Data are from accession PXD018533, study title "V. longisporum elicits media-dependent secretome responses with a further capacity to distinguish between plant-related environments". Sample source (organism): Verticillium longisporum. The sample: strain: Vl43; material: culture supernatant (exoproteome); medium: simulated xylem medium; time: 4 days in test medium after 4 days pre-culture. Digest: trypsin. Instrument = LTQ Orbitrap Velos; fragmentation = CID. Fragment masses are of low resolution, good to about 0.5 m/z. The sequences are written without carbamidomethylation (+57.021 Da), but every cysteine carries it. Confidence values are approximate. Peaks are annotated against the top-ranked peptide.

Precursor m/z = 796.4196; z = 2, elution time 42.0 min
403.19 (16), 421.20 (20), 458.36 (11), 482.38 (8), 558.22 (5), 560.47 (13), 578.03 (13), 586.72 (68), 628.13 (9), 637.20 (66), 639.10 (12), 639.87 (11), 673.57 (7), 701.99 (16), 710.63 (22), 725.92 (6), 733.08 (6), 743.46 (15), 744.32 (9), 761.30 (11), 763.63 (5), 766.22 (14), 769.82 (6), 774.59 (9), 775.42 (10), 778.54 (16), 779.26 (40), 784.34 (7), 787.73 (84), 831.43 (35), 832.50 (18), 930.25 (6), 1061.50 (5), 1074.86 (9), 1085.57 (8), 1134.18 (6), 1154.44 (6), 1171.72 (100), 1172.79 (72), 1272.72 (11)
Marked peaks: b4-H2O+ (403.19); b4+ (421.20); b6-NH3+ (558.22); y5+ (560.47); y12++ (586.72); y13-H2O++ (628.13); y13++ (637.20); y6+ (673.57); y14++ (710.63); b8-H2O+ (743.46); b8-H2O+ 13C (744.32); b8+ or y15++ (761.30); y7+ (774.59); prec-H2O++ (787.73); y8+ (831.43); y8+ 13C (832.50); y11+ (1074.86); b12-H2O+ (1085.57); y12+ (1171.72); y12+ 13C (1172.79); y13+ (1272.72)
Best hit: ATFTPGSVGTLADNIK
Certainty: near certain, 99%
Calculated monoisotopic mass: 1590.8253 Da; Precursor error: -0.4 ppm; Explained intensity: 75%; Bonds covered: 8 of 15; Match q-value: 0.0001; Measured neutral mass: 1590.825 Da